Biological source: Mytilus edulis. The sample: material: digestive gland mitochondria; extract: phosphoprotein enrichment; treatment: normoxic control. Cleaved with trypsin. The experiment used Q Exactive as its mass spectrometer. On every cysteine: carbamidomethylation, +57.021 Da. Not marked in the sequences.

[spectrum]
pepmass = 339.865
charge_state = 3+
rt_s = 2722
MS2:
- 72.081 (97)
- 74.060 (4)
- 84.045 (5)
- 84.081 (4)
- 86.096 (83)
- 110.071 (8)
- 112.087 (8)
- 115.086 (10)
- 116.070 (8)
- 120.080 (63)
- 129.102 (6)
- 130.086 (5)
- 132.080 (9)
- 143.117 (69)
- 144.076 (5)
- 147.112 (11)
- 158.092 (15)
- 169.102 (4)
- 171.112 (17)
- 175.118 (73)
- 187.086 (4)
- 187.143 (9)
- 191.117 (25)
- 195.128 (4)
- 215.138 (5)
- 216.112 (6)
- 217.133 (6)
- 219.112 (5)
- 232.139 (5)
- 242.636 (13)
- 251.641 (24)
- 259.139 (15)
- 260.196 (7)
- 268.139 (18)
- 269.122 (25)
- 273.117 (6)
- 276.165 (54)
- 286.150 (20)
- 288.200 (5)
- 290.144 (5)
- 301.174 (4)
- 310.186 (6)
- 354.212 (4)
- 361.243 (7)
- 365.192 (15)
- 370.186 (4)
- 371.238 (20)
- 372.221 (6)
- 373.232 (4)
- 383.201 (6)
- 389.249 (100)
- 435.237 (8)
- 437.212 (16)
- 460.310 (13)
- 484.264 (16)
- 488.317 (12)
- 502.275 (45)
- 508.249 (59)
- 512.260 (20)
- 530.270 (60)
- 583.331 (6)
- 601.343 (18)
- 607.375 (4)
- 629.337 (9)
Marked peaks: 175.118 is y1 +R, 276.165 is y2 +T, 389.249 is y3 +L, 195.128 is y3++, 488.317 is y4 +V, 286.150 is b2 +ER, 383.201 is b3 +P, 530.270 is b4 +F, 629.337 is b5 +V, 158.092 is y1-NH3, 259.139 is y2-NH3, 371.238 is y3-H2O, 372.221 is y3-NH3, 268.139 is b2-H2O, 269.122 is b2-NH3, 365.192 is b3-H2O, 512.260 is b4-H2O, 502.275 is a4, 601.343 is a5, 187.143 is int(LT-CO), 215.138 is int(LT), 72.081 is imm. V, 74.060 is imm. T, 84.045 is imm. E-H2O, 86.096 is imm. L/I, 112.087 is imm. R-NH3, 120.080 is imm. F
Possible peptides:
- ERPFVLTR (very strong, 99%)
Modified residues: none; Formula: C46H76N14O12; Bond coverage: 6 of 7; From protein: Glucosidase II subunit alpha (MEDL_10364, A0A8S3QER1); Taxon: Mytilus edulis; Neutral mass: 1016.573 Da; Stretches of unproven order: E1-R2